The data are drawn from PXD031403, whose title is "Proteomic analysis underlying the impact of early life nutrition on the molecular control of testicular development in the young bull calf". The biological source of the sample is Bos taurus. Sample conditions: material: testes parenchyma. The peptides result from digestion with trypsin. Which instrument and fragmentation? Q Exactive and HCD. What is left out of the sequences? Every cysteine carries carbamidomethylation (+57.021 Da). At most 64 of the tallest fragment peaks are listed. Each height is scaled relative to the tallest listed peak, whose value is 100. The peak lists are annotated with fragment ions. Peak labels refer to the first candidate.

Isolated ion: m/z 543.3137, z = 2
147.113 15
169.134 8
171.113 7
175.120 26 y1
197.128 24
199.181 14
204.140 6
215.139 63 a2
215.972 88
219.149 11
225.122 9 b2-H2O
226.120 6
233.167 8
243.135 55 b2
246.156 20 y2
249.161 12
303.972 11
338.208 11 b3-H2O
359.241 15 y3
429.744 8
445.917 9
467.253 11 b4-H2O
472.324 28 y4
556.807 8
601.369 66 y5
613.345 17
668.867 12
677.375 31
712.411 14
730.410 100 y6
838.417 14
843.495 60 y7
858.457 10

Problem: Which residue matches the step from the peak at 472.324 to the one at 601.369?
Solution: The gap comes to 129.045. The residue that fits is glutamate (E), residue mass 129.043.

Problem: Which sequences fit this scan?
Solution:
- ELIEELIAR | secure, 99%

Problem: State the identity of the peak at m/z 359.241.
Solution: m/z 359.241 is due to y3, that is, the last 3 residues (IAR), charge 1+.